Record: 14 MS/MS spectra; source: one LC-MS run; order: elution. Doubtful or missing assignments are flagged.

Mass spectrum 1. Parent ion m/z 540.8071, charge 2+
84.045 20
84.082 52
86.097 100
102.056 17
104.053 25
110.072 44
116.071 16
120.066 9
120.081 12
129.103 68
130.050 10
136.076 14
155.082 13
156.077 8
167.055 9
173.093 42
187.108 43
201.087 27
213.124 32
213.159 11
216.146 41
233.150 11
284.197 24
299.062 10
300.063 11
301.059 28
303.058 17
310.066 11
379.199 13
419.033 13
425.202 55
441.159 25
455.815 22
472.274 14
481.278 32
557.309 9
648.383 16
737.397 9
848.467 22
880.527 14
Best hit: AESLRYKLT
Confidence: medium, 65%
Fragment assignments: 84.045 immonium E-H2O; 84.082 immonium K-NH3; 86.097 immonium L/I; 102.056 y1-H2O; 120.066 y1; 136.076 immonium Y; 173.093 a2; 201.087 b2; 233.150 y2; 472.274 b8-H2O^2; 481.278 b8^2; 557.309 b5; 848.467 b7; 880.527 y7

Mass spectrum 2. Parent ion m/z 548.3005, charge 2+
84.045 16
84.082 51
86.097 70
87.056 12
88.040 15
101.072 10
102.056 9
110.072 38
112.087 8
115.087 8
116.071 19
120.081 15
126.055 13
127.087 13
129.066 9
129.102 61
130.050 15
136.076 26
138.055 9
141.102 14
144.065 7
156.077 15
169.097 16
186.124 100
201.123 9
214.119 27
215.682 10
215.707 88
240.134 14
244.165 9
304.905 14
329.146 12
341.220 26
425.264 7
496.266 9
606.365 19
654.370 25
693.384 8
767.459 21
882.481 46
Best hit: NVDLTQRHL
Confidence: fairly high, 85%
Mods: none | Elemental formula: C46H78N16O15 | Intensity explained: 45%
Fragment assignments: 84.045 immonium Q-NH3; 86.097 immonium L/I; 87.056 a1; 88.040 immonium D; 101.072 immonium Q; 110.072 immonium H; 112.087 immonium R-NH3; 186.124 a2; 214.119 b2; 329.146 b3; 425.264 y3; 654.370 y5; 767.459 y6; 882.481 y7

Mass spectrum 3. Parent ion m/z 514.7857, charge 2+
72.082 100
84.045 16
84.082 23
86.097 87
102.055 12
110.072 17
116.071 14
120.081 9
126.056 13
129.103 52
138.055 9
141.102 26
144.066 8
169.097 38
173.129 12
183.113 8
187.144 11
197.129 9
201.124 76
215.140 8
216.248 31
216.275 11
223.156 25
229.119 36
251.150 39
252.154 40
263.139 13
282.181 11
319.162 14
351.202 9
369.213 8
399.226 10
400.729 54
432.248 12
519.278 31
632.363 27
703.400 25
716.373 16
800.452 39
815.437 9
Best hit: VEPAISIGDK
Confidence: high, 99%
Mods: none | Elemental formula: C45H77N11O16 | Intensity explained: 68%
Fragment assignments: 72.082 immonium V; 84.045 immonium E-H2O; 84.082 immonium K-NH3; 86.097 immonium L/I; 102.055 immonium E; 129.103 y1-H2O; 141.102 internal-PA-CO; 169.097 internal-PA; 201.124 a2; 229.119 b2; 282.181 internal-PAI; 319.162 y3; 369.213 internal-PAIS; 400.729 y8^2; 432.248 y4; 519.278 y5; 632.363 y6; 703.400 y7; 800.452 y8

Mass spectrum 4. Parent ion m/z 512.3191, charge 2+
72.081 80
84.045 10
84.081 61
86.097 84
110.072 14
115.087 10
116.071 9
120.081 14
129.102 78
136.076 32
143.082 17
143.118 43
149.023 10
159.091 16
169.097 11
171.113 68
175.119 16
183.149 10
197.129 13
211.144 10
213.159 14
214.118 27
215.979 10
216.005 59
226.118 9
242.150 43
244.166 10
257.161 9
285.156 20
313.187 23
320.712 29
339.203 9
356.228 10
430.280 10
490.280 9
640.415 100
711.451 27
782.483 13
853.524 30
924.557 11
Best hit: VAAAAPIIAAR
Confidence: high, 99%
Mods: none | Elemental formula: C46H82N14O12 | Intensity explained: 64%
Fragment assignments: 72.081 immonium V; 86.097 immonium L/I; 115.087 internal-AA-CO; 143.082 internal-AA; 143.118 a2; 169.097 internal-AP; 171.113 b2; 175.119 y1; 183.149 internal-PI-CO; 211.144 internal-PI; 214.118 internal-AAA; 242.150 b3; 285.156 internal-AAAA; 313.187 b4; 320.712 y6^2; 356.228 y7^2; 430.280 y4; 640.415 y6; 711.451 y7; 782.483 y8; 853.524 y9; 924.557 y10

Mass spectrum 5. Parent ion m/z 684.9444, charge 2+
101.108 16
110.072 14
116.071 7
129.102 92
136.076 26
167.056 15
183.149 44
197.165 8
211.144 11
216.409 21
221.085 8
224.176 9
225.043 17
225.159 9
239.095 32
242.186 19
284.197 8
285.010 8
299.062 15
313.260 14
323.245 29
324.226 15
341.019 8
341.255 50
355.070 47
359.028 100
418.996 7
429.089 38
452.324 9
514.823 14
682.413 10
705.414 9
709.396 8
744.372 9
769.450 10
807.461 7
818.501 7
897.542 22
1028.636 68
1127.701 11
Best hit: KLVPLLKTESKL
Confidence: fairly high, 90%
Mods: none | Elemental formula: C64H117N15O17 | Intensity explained: 33%
Fragment assignments: 101.108 a1; 224.176 b2-H2O; 225.159 b2-NH3; 242.186 b2; 313.260 a3; 323.245 b3-H2O; 324.226 b3-NH3; 341.255 b3; 452.324 internal-PLLK; 514.823 y9^2; 682.413 internal-PLLKTE; 705.414 y6; 818.501 y7; 1028.636 y9; 1127.701 y10

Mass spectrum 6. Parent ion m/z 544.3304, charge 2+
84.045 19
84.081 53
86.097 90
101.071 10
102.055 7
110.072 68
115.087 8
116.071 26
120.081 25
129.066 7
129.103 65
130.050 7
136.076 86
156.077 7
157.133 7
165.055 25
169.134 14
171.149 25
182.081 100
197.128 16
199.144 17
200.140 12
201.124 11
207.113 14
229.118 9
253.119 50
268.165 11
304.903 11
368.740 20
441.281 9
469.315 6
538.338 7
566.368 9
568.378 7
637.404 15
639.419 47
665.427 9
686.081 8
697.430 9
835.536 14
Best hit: VVAKAVAPVAY
Confidence: high, 98%
Mods: none | Elemental formula: C52H86N12O13 | Intensity explained: 45%
Fragment assignments: 84.081 immonium K-NH3; 136.076 immonium Y; 171.149 a2; 182.081 y1; 199.144 b2; 253.119 y2; 268.165 internal-VAP; 368.740 b8^2; 469.315 b5; 568.378 b6; 639.419 b7; 835.536 b9

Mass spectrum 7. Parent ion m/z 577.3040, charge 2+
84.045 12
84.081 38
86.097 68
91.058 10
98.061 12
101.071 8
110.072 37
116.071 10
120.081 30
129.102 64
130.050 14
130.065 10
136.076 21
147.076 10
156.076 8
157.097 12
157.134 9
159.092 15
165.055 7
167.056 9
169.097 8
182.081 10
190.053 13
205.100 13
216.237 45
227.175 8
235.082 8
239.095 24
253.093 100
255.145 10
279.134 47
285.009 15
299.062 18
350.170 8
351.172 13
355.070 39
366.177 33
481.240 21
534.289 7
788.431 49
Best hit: DHIPPIPEHV
Confidence: medium, 70%
Fragment assignments: 84.045 immonium E-H2O; 86.097 immonium L/I; 110.072 immonium H; 235.082 b2-H2O; 253.093 b2; 255.145 y2; 366.177 b3; 481.240 y4; 534.289 internal-PPIPE; 788.431 y7

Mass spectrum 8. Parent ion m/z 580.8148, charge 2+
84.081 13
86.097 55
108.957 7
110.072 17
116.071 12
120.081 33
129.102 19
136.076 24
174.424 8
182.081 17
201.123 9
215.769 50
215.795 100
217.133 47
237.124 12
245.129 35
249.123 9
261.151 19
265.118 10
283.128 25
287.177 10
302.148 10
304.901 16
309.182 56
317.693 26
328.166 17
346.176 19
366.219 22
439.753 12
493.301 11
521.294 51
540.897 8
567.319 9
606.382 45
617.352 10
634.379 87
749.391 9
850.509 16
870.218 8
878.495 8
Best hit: RLNHLPFTY
Confidence: fairly high, 85%
Mods: none | Elemental formula: C55H81N15O13 | Intensity explained: 69%
Fragment assignments: 86.097 immonium L/I; 110.072 immonium H; 120.081 immonium F; 136.076 immonium Y; 182.081 y1; 217.133 internal-PF-CO; 245.129 internal-PF; 249.123 internal-FT; 261.151 b4^2; 265.118 y2-H2O; 283.128 y2; 309.182 b5-NH3^2; 317.693 b5^2; 328.166 internal-PFT-H2O; 346.176 internal-PFT; 366.219 b6^2; 439.753 b7^2; 493.301 a4; 521.294 b4; 606.382 a5; 617.352 b5-NH3; 634.379 b5; 850.509 a7; 878.495 b7

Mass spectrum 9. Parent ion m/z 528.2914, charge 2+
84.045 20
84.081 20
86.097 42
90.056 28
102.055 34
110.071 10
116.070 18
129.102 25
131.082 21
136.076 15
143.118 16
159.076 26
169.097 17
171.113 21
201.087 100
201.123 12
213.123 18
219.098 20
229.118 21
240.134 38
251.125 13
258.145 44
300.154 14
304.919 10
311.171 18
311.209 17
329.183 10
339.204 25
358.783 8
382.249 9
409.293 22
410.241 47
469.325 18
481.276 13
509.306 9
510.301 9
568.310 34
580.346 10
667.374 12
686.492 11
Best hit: SAVAPAAVAVEA
Confidence: high, 98%
Mods: none | Elemental formula: C46H78N12O16 | Intensity explained: 67%
Fragment assignments: 84.045 immonium E-H2O; 90.056 y1; 102.055 immonium E; 131.082 a2; 143.118 internal-AV-CO; 159.076 b2; 169.097 internal-AP; 171.113 internal-AV; 201.087 y2-H2O; 201.123 internal-VE-CO; 219.098 y2; 229.118 internal-VE; 240.134 b3-H2O; 258.145 b3; 300.154 y3-H2O; 311.171 b4-H2O; 329.183 b4; 339.204 internal-AVAP; 410.241 internal-PAAVA; 509.306 internal-PAAVAV; 568.310 b7; 667.374 b8

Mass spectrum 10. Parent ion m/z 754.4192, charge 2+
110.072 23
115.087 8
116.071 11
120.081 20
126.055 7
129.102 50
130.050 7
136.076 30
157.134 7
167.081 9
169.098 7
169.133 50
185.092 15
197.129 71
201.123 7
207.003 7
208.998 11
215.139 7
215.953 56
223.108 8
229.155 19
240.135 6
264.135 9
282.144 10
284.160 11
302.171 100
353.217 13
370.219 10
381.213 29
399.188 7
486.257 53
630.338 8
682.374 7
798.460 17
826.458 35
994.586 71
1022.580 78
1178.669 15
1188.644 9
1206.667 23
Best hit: VNRPYPVPVPSPVS
Confidence: fairly high, 90%
Mods: none | Elemental formula: C70H110N18O19 | Intensity explained: 55%
Fragment assignments: 136.076 immonium Y; 264.135 internal-PSP-H2O; 282.144 internal-PSP; 284.160 y3-H2O; 302.171 y3; 370.219 b3; 381.213 internal-PVPS; 486.257 y5; 630.338 b5; 682.374 y7; 798.460 a7; 826.458 b7; 994.586 a9; 1022.580 b9; 1178.669 a11; 1188.644 b11-H2O; 1206.667 b11

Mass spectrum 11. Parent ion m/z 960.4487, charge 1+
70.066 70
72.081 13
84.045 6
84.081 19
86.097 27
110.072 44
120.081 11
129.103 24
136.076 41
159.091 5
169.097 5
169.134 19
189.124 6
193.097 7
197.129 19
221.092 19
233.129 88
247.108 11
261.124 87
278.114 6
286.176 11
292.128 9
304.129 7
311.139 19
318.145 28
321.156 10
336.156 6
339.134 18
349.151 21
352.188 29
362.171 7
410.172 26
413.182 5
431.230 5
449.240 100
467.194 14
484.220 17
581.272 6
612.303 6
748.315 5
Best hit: GYAGYPYGL
Confidence: fairly high, 95%
Mods: none | Elemental formula: C47H61N9O13 | Intensity explained: 43%
Fragment assignments: 70.066 immonium P; 86.097 immonium L/I; 136.076 immonium Y; 189.124 y2; 193.097 a2; 221.092 b2; 292.128 b3; 318.145 internal-GYP; 321.156 a4; 349.151 b4; 352.188 y3; 431.230 y4-H2O; 449.240 y4; 612.303 y5

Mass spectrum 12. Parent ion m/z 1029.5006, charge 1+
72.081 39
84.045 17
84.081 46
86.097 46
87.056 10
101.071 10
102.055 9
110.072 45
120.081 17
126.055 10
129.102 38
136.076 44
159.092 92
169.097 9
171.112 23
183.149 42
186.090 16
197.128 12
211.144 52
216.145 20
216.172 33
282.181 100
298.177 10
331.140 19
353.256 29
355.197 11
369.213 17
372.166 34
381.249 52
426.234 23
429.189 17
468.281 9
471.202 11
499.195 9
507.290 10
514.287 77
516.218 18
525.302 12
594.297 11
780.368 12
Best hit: NAWGSPLAVD
Confidence: fairly high, 90%
Mods: none | Elemental formula: C46H68N12O15 | Intensity explained: 52%
Fragment assignments: 72.081 immonium V; 86.097 immonium L/I; 87.056 a1; 159.092 immonium W; 186.090 b2; 282.181 internal-PLA; 298.177 internal-SPL; 331.140 internal-WGS; 355.197 internal-GSPL; 369.213 internal-SPLA; 372.166 b3; 381.249 internal-PLAV; 429.189 b4; 499.195 b5-NH3; 514.287 y5; 516.218 b5; 780.368 b8-NH3

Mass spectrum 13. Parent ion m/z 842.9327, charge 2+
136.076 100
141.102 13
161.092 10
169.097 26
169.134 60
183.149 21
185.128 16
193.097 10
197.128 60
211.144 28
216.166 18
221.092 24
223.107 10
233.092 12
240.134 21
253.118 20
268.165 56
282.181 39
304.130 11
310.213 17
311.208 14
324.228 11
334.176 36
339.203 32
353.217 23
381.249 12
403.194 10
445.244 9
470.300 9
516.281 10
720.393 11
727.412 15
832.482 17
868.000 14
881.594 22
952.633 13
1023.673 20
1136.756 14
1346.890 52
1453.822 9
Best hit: no confident match

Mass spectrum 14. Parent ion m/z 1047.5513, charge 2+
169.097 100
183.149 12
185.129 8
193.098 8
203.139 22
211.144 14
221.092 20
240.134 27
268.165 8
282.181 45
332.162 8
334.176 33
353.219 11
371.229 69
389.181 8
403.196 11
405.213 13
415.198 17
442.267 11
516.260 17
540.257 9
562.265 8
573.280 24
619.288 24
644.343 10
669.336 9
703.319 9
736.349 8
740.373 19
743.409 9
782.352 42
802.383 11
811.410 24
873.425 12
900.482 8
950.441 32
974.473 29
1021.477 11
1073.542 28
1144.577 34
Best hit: GYLAPAAYSSPLLGGYAAPALA
Confidence: fairly high, 90%
Mods: none | Elemental formula: C99H148N22O28 | Intensity explained: 35%
Fragment assignments: 185.129 y2-H2O; 193.098 a2; 203.139 y2; 221.092 b2; 240.134 internal-APA; 282.181 internal-LAP; 334.176 b3; 353.219 y4-H2O; 371.229 y4; 403.196 internal-PAAY; 405.213 b4; 442.267 y5; 644.343 b7

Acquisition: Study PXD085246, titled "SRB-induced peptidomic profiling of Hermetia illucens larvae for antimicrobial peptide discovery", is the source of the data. The biological source of the sample is Hermetia illucens. The study looks for antimicrobial peptides that black soldier fly larvae make when challenged with the sulfate-reducing bacterium Desulfovibrio vulgaris. Fifth-instar larvae injected with D. vulgaris were compared with untreated control larvae by peptidomics, and upregulated peptides were screened as antimicrobial candidates. Whole larvae collected 24 h after injection were ground in liquid nitrogen and lysed in 8 M urea with protease inhibitor, sonicated and centrifuged; peptides were collected by ultrafiltration and analysed by EASY-nLC 1200 nanoLC-MS/MS on a Q Exactive HF-X. Conditions of this sample: material: whole larvae; time: fifth-instar larvae, 24 h after challenge; treatment: untreated control; extract: 8 M urea lysate, ultrafiltration filtrate (peptides). Digestion: none; peptides measured without protease treatment. Mass spectrometer: Q Exactive HF-X. Fragmentation method: HCD.